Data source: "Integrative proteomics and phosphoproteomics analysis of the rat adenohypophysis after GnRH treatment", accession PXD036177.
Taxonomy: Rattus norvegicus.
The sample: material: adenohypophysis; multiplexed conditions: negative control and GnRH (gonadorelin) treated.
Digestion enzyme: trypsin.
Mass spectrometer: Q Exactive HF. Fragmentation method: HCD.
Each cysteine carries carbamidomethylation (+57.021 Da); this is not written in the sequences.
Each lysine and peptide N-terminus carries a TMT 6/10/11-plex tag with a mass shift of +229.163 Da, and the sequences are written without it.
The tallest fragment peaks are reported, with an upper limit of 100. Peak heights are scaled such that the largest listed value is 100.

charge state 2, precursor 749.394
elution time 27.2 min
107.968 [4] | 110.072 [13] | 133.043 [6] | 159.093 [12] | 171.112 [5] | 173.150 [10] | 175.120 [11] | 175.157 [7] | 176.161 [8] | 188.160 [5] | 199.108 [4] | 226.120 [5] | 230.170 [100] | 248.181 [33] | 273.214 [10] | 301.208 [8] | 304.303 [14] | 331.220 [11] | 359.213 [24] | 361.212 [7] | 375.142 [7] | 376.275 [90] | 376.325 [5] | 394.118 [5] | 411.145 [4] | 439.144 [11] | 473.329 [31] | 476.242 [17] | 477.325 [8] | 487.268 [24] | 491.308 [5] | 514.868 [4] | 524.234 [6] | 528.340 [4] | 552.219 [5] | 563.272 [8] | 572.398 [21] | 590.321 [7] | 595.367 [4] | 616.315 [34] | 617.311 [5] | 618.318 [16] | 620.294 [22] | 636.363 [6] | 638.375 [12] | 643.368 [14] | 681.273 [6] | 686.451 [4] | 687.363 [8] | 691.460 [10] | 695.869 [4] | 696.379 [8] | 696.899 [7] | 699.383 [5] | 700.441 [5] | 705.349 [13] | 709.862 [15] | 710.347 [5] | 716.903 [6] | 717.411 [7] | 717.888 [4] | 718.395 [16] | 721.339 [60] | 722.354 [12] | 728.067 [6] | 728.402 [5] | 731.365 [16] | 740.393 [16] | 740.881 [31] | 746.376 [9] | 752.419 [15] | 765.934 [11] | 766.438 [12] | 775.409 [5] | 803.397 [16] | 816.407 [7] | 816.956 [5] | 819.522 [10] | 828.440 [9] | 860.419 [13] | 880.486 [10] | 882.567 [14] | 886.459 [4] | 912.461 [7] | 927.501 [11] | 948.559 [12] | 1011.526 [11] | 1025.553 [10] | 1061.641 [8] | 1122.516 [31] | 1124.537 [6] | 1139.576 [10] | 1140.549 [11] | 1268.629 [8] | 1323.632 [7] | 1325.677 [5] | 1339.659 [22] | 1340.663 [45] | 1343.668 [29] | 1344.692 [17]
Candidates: {"EQMQNFDK": "99%"}
Bonds covered: 7 of 7; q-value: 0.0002
Peak identities: 376.275 -> y1 | 491.308 -> y2 | 638.375 -> y3 | 752.419 -> y4 | 880.486 -> y5 | 1011.526 -> y6 | 1139.576 -> y7 | 359.213 -> b1 | 487.268 -> b2 | 618.318 -> b3 | 746.376 -> b4 | 860.419 -> b5 | 1122.516 -> b7 | 331.220 -> a1 | 590.321 -> a3 | 740.393 -> parent-H2O²⁺ | 740.881 -> parent-NH3²⁺ | 230.170 -> cleaved tag